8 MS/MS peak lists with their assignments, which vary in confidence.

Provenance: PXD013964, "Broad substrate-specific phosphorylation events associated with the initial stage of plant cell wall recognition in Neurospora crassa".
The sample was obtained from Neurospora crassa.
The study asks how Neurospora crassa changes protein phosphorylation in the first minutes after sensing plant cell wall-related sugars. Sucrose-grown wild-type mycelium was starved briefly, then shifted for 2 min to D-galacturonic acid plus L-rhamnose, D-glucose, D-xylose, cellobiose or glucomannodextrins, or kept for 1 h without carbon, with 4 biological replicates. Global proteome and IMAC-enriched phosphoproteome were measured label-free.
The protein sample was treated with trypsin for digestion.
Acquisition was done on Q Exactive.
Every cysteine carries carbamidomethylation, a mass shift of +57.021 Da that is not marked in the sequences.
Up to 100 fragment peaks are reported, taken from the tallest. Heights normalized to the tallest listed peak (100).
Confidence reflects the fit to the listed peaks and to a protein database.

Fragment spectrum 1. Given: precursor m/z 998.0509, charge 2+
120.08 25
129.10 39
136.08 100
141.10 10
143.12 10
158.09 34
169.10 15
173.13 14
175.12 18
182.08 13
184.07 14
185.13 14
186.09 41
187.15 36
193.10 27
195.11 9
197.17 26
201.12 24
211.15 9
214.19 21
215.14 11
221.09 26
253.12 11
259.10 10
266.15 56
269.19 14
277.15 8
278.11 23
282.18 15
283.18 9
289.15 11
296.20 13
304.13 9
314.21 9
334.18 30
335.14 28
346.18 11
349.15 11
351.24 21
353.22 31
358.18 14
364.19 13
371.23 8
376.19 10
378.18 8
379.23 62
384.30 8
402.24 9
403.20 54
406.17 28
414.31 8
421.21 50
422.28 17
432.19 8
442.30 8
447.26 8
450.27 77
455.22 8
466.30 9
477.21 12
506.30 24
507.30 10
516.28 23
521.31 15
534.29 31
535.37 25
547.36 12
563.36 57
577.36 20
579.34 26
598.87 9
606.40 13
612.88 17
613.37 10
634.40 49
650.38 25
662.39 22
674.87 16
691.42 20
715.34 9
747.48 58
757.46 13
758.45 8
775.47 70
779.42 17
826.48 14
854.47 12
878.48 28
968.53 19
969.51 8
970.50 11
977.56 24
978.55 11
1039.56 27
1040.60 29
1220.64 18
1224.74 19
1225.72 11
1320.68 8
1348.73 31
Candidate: KISLYGIPPALALAGYNAY (90%)
Specificity: one end was not made by the enzyme
Labelled peaks:
ion	m/z
y1	182.08
y2	253.12
y12	1220.64
b4	442.30
b6	662.39
b7	775.47
b10	1040.60
b11^2	577.36
b12	1224.74
b12^2	612.88
y3-H2O	349.15
b7-H2O	757.46
b7-NH3	758.45
a2	214.19
a4	414.31
a6	634.40
a7	747.48
immonium Y	136.08

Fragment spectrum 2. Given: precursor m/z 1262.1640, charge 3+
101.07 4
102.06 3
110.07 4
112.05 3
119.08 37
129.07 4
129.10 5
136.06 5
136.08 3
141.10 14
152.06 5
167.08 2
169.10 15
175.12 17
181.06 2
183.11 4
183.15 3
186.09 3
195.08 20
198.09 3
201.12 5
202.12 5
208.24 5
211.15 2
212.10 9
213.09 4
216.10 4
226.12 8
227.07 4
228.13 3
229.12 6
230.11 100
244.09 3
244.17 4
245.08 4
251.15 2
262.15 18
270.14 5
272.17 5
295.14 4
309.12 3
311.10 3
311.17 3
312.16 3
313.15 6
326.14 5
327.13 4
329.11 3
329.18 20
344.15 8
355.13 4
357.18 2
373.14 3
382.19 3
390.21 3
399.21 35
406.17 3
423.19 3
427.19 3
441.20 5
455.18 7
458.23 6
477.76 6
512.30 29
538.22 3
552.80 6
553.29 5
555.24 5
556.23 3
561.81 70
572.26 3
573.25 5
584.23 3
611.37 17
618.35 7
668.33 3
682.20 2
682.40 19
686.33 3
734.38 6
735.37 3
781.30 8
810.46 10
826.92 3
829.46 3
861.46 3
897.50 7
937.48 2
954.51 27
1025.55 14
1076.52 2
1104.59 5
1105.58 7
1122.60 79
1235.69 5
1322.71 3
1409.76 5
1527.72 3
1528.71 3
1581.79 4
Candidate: TQVEDLDNS(+79.97)S(+79.97)DDES(+79.97)DIEAGDSSLPAGSQAVIHSR (80%)
Labelled peaks:
ion	m/z
y1	175.12
y2	262.15
y3	399.21
y4	512.30
y5	611.37
y6	682.40
y7	810.46
y8	897.50
y9	954.51
y9^2	477.76
y10	1025.55
y11	1122.60
y11^2	561.81
y12	1235.69
y12^2	618.35
y13	1322.71
y14	1409.76
y16	1581.79
y17^2	826.92
b2	230.11
b3	329.18
b4	458.23
b5	573.25
b6	686.33
y3-NH3	382.19
y9-NH3	937.48
y11-H2O	1104.59
y11-NH3	1105.58
y11-H2O^2	552.80
y11-NH3^2	553.29
b2-H2O	212.10
b2-NH3	213.09
b3-H2O	311.17
b3-NH3	312.16
b4-NH3	441.20
b5-H2O	555.24
b5-NH3	556.23
b6-H2O	668.33
a2	202.12
AG internal	129.07
PA-CO internal	141.10
PA internal	169.10
SL-H2O internal	183.11
LP-CO internal	183.15
SQ-H2O internal	198.09
SL internal	201.12
LP internal	211.15
SQ internal	216.10
PAG internal	226.12
ED-H2O internal	227.07
QV internal	228.13
VE internal	229.12
AGD internal	244.09
ED internal	245.08
IH internal	251.15
PAGS internal	313.15
VED-H2O internal	326.14
VED internal	344.15
QVE internal	357.18
EAGD internal	373.14
immonium Q	101.07
immonium E	102.06
immonium H	110.07

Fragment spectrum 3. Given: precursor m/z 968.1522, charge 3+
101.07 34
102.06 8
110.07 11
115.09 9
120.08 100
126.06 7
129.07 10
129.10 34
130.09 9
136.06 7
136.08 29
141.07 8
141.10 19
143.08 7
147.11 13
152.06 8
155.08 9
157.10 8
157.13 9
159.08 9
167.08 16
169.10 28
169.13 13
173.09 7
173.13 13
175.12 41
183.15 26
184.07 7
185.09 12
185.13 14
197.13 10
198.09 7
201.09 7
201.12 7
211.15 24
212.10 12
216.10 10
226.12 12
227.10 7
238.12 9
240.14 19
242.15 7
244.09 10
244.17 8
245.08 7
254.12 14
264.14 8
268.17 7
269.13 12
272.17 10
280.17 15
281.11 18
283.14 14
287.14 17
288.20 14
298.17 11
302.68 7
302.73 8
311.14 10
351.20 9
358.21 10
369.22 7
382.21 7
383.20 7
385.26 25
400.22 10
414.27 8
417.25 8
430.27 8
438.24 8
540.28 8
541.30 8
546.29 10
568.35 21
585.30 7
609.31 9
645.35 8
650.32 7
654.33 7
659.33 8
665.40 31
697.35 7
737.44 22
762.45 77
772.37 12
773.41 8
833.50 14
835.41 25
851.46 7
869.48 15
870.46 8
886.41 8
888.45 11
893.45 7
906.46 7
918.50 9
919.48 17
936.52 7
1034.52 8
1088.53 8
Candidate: YSSPPLYNPAAPISASTS(+79.97)ALAPPPGPGIK via the M+1 peak (25%); or YSSPPLYNPAAPISAS(+79.97)TSALAPPPGPGIK via the M+1 peak (20%); or YSSPPLYNPAAPISAST(+79.97)SALAPPPGPGIK via the M+1 peak (15%); or YSS(+79.97)PPLYNPAAPISASTSALAPPPGPGIK via the M+1 peak (10%)
Labelled peaks, taking the likeliest candidate:
ion	m/z
y1	147.11
y4	414.27
y6	568.35
y7	665.40
y8	762.45
y9	833.50
y9^2	417.25
y1-H2O	129.10
y1-NH3	130.09
immonium Y	136.08

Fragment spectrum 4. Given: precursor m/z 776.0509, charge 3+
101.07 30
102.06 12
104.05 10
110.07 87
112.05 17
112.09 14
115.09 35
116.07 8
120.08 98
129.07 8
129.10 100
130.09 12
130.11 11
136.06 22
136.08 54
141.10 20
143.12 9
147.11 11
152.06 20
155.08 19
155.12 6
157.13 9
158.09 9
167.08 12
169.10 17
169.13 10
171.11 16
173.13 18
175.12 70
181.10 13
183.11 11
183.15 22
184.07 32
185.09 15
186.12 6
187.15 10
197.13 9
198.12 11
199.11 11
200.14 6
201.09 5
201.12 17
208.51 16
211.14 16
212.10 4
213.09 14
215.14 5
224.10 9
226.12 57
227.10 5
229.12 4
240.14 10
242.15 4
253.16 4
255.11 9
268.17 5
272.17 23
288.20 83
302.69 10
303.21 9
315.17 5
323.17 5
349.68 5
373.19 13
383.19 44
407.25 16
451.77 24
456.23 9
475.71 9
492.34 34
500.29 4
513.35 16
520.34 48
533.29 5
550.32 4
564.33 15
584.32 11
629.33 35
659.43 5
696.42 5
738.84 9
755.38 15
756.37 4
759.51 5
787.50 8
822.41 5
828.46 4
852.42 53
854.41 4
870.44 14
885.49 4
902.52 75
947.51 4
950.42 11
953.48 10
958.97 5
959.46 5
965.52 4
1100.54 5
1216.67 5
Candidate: RIHIPGLDPQFTPGS(+79.97)PEDIR via the M+1 peak (98%)
Labelled peaks:
ion	m/z
y1	175.12
y2	288.20
y5	629.33
y5^2	315.17
y8^2	475.71
b3	407.25
b4	520.34
b7	787.50
b8	902.52
b8^2	451.77
b9^2	500.29
b10^2	564.33
y1-NH3	158.09
y6-H3PO4^2	349.68
y7-H3PO4	755.38
y8-H3PO4	852.42
y9-H3PO4	953.48
y10-H3PO4	1100.54
b2-NH3	253.16
b8-NH3	885.49
a4	492.34
a7	759.51
IPG internal	268.17
PQF internal	373.19
PGLD internal	383.19
immonium Q	101.07
immonium E	102.06
immonium H	110.07
immonium R-NH3	112.09
immonium F	120.08

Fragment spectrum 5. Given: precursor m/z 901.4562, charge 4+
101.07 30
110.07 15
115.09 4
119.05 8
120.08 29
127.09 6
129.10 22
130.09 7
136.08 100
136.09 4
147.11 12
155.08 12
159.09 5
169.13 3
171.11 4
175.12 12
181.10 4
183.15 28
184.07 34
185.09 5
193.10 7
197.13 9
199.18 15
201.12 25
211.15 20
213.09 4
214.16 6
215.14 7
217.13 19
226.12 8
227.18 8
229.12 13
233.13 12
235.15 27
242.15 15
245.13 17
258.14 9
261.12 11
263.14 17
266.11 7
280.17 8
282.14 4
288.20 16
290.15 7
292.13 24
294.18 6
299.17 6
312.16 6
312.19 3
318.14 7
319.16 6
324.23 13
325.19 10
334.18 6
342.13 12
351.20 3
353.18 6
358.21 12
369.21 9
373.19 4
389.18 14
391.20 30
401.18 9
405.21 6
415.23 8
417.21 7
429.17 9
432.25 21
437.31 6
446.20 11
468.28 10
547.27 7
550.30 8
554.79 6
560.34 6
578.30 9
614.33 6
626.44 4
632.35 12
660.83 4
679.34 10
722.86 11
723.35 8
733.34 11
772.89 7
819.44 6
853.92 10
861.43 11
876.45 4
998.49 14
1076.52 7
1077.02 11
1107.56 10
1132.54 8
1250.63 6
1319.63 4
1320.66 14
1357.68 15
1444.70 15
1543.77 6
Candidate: VYQIGAPFLGYLQGPYQYVSPYVHKADDLGDK via the M+1 peak (95%)
Labelled peaks:
ion	m/z
y1	147.11
y3	319.16
y4	432.25
y5	547.27
y7	733.34
y8	861.43
y9	998.49
y12	1357.68
y12^2	679.34
y13	1444.70
y13^2	722.86
y14	1543.77
y15^2	853.92
y19^2	1076.52
b2	263.14
b3	391.20
b6	632.35
b8	876.45
y1-H2O	129.10
y1-NH3	130.09
b2-H2O	245.13
b3-H2O	373.19
b6-H2O	614.33
a2	235.15
GAP internal	226.12
IGA internal	242.15
QIG internal	299.17
GPY internal	318.14
LGY internal	334.18
PFL internal	358.21
PYQ internal	389.18
YQI internal	405.21
PFLG internal	415.23
QGPY internal	446.20
PFLGY internal	578.30
immonium Q	101.07
immonium H	110.07
immonium F	120.08
immonium Y	136.08
y19^2 13C	1077.02

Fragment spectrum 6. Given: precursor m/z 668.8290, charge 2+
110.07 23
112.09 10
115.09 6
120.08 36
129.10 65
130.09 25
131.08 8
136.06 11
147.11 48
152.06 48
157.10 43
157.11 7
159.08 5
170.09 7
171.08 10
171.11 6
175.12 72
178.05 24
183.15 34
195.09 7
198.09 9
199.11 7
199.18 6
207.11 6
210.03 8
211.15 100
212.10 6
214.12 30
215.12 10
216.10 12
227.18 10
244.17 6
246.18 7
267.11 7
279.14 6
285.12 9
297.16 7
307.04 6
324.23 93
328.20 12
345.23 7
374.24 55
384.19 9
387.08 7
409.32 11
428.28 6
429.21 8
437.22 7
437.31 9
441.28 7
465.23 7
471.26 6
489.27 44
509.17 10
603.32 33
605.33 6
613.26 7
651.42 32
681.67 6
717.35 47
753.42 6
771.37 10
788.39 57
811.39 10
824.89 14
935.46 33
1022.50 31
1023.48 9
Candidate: VGGTSFANNN(+0.98)GAVK (98%)
Labelled peaks:
ion	m/z
y1	147.11
y2	246.18
y4	374.24
y5	489.27
y6	603.32
y7	717.35
y8	788.39
y9	935.46
y10	1022.50
b2	157.10
b3	214.12
y1-NH3	130.09
y8-NH3	771.37
b4-H2O	297.16
b5-H2O	384.19
a2	129.10
GT-CO internal	131.08
GT internal	159.08
AV internal	171.11
GGT-H2O internal	198.09
GGT internal	216.10
immonium F	120.08

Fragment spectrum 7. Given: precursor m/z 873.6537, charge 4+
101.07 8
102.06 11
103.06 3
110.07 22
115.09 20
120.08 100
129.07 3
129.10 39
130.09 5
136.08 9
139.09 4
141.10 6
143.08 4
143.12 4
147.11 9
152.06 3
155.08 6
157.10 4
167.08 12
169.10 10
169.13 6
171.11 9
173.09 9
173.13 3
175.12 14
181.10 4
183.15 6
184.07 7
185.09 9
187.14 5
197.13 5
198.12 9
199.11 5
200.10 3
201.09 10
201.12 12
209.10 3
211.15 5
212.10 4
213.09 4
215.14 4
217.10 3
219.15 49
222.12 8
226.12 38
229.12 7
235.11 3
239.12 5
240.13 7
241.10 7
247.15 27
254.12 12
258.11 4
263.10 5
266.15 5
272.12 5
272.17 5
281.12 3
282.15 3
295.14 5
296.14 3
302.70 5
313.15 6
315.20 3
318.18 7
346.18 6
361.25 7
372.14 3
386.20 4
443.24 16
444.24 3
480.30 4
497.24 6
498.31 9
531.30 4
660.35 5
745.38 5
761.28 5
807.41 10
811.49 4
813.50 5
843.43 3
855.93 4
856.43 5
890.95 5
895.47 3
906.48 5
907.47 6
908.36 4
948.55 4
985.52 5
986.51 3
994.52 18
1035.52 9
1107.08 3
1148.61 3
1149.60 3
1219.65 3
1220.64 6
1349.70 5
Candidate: GNS(+79.97)MSSGSAFPSSPQPTTASNSPFHHTLVHTIK via the M+2 peak (30%); or GNSMS(+79.97)SGSAFPSSPQPTTASNSPFHHTLVHTIK via the M+2 peak (20%); or GNSMSS(+79.97)GSAFPSSPQPTTASNSPFHHTLVHTIK via the M+2 peak (10%); or GNSMSSGS(+79.97)AFPSSPQPTTASNSPFHHTLVHTIK via the M+2 peak (10%)
Labelled peaks, taking the likeliest candidate:
ion	m/z
y1	147.11
y3	361.25
y4	498.31
y7	811.49
y8	948.55
y16^2	895.47
y18^2	994.52
y20^2	1107.08
y1-H2O	129.10
y1-NH3	130.09
y4-H2O	480.30
y18-H2O^2	985.52
b3-H3PO4	241.10
b4-H3PO4	372.14
b9-H3PO4	761.28
b10-H3PO4	908.36
PSS-H2O internal	254.12
PSS internal	272.12
SPQ-H2O internal	295.14
SPQ internal	313.15
PSSPQ internal	497.24
immonium Q	101.07
immonium H	110.07
immonium F	120.08

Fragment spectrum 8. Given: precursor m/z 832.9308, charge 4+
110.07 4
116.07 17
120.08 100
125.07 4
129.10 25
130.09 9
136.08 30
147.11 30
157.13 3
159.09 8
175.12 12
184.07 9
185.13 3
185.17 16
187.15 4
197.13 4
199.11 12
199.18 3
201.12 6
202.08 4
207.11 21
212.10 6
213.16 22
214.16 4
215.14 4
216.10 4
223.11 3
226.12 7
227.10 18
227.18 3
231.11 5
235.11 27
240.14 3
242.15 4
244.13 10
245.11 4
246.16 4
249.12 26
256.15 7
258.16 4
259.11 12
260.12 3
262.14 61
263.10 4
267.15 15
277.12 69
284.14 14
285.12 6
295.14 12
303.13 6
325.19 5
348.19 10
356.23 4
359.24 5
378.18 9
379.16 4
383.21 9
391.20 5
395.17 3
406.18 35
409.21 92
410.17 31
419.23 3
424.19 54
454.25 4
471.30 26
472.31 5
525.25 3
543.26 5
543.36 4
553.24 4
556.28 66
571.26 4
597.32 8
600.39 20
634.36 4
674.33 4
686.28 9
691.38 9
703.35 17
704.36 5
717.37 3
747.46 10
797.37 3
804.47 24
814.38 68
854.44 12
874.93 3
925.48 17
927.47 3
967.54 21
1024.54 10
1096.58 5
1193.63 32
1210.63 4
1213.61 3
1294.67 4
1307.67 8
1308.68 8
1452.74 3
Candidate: AYIANSIEKDNAGISNTISATPEYGFGALLAR via the M+1 peak (90%); or AYIANSIEKDNAGISN(+0.98)TISATPEYGFGALLAR (5%)
Labelled peaks, taking the likeliest candidate:
ion	m/z
y1	175.12
y2	246.16
y3	359.24
y5	543.36
y6	600.39
y7	747.46
y8	804.47
y9	967.54
y10	1096.58
y11	1193.63
y11^2	597.32
y12	1294.67
y14	1452.74
b2	235.11
b3	348.19
b4	419.23
b13^2	674.33
y18-H2O^2	925.48
a2	207.11
AGI internal	242.15
SAT internal	260.12
SNT-H2O internal	285.12
SNT internal	303.13
immonium F	120.08
immonium Y	136.08